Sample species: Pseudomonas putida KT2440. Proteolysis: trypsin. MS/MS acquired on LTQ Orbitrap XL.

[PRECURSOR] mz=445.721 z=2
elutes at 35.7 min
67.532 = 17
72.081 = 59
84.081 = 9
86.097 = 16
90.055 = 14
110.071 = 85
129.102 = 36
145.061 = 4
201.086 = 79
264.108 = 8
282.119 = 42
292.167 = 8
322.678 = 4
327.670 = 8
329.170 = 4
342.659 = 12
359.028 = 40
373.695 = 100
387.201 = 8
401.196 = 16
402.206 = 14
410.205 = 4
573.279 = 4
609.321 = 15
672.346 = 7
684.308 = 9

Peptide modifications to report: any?
No reportable modification.

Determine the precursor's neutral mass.
Taking the proton mass 1.00728 off the m/z and then multiplying by 2 gives 889.427 Da.

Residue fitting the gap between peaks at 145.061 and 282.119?
The separation is 137.058, consistent with histidine (H) at residue mass 137.059.

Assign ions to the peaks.
| m/z | ion |
|---|---|
| 72.081 | immonium V |
| 84.081 | immonium K-NH3 |
| 90.055 | y1 |
| 110.071 | immonium H |
| 145.061 | b2 |
| 201.086 | y2-H2O |
| 264.108 | b3-H2O |
| 282.119 | b3 |
| 292.167 | internal YK |
| 327.670 | b6-H2O 2+ |
| 373.695 | y6 2+ |
| 401.196 | b7 2+ |
| 402.206 | y7 2+ |
| 573.279 | b5 |
| 609.321 | y5 |
| 672.346 | b6 |

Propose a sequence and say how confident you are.
SGHYKVEA - 99%

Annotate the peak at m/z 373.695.
The peak at m/z 373.695 comes from y6 2+, that is, the last 6 residues (HYKVEA), charge 2+.